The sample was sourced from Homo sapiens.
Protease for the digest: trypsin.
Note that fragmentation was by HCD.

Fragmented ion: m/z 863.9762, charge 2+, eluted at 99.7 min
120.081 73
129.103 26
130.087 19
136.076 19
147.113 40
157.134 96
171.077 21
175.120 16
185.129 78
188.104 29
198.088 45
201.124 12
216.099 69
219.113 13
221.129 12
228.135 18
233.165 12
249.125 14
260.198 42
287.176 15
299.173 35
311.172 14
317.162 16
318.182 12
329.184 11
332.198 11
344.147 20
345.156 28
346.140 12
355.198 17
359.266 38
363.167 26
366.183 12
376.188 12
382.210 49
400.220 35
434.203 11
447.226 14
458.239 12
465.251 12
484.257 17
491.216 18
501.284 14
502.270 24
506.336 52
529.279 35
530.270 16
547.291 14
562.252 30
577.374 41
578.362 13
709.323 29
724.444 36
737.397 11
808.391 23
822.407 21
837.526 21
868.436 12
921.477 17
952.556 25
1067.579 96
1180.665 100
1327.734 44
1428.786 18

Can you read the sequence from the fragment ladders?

At charge 2+, a precursor m/z of 863.9762 gives a neutral mass of 1725.938 Da.

y series, read from the C-terminus, beginning at water plus a proton (19.018):
y1 147.113: +128.095 = K
y2 260.198: +113.085 = L/I
y3 359.266: +99.068 = V
y4 506.336: +147.070 = F
y5 577.374: +71.038 = A
y6 724.444: +147.070 = F
y7 837.526: +113.082 = L/I
y8 952.556: +115.030 = D
y9 1067.579: +115.023 = D
y10 1180.665: +113.086 = L/I
y11 1327.734: +147.069 = F
y12 1428.786: +101.052 = T
From the last y ion to the whole peptide (MH+): 298.16 = a stretch of undetermined residues

b-ion ladder, read starting at the N-terminus, from a single proton (1.007):
b2 185.129: +184.122 = possibly A + L/I
b3 299.173: +114.044 = N
b4 400.220: +101.047 = T
b5 547.291: +147.071 = F

What the steps support is [184.122 Da]NTFLDDLFAFVLK; they leave the rest open. Any L could be I.

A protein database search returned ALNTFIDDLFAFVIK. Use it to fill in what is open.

184.122 Da is AL, whose residues add up to 184.121.
Calculated mass 1725.934 Da; observed 1725.938 Da.

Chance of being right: 0.99
Matched peaks: 147.113 y1, 260.198 y2, 359.266 y3, 506.336 y4, 577.374 y5, 724.444 y6, 837.526 y7, 952.556 y8, 1067.579 y9, 1180.665 y10, 1327.734 y11, 1428.786 y12, 185.129 b2, 299.173 b3, 400.220 b4, 547.291 b5, 129.103 y1-H2O, 130.087 y1-NH3, 382.210 b4-H2O, 529.279 b5-H2O, 157.134 a2, 188.104 int NT-CO, 198.088 int NT-H2O, 216.099 int NT, 219.113 int FA, 221.129 int TF-CO, 228.135 int LN, 249.125 int TF, 311.172 int LNT-H2O, 318.182 int AFV, 329.184 int LNT, 332.198 int LFA, 344.147 int IDD, 345.156 int NTF-H2O, 363.167 int NTF, 366.183 int FAF, 376.188 int FID, 447.226 int DLFA, 465.251 int FAFV, 491.216 int FIDD, 120.081 immonium F